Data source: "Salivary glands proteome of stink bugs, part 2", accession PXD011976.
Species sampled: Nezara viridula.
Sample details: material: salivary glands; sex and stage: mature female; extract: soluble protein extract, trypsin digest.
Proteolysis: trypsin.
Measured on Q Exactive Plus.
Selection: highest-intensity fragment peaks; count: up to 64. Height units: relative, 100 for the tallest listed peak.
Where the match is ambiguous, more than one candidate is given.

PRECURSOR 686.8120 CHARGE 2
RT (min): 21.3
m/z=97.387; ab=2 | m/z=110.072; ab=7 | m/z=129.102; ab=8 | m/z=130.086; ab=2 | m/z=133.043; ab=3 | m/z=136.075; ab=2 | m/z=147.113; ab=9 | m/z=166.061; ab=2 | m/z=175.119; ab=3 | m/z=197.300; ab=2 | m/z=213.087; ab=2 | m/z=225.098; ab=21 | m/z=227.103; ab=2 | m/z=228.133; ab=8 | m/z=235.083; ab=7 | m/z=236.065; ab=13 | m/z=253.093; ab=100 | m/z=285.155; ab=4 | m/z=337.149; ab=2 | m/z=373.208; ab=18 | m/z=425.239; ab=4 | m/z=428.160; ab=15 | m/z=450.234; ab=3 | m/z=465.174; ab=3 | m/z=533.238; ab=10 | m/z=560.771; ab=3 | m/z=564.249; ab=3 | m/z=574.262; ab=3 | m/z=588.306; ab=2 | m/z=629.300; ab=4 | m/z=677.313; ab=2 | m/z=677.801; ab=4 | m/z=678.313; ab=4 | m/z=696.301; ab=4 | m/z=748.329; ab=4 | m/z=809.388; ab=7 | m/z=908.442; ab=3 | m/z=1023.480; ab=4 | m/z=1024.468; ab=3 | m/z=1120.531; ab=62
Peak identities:
- b2, 253.093
- y9, 1120.531
- a2, 225.098
- y3, 373.208
- y4, 533.238
- y1, 147.113
- y1-H2O, 129.102
- y6, 809.388
- b2-H2O, 235.083
- H immonium, 110.072
- y5, 696.301
- y8, 1023.480
- int(PDVL), 425.239
- int(PDVLYC(+57.02)), 748.329
- y10++, 629.300
- y9++, 560.771
- C(cam) immonium, 133.043
- b4, 465.174
- int(PD), 213.087
- y1-NH3, 130.086
- int(PDVLY), 588.306
- Y immonium, 136.075
- int(PE), 227.103
Putative peptide: DHPDVLYC(+57.02)PEK, secure, 99%
Mods: carbamidomethylation on C8
Theoretical neutral mass: 1371.6129 Da
Precursor mass error: -2.5 ppm
Matched intensity: 79%
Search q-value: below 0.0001
From protein: Basement membrane-specific heparan sulfate proteoglycan core protein (NEZAVI_LOCUS5247, A0A9P0EID5)
Neutral mass: 1371.609 Da
Order not fixed by the main ion series: P9-E10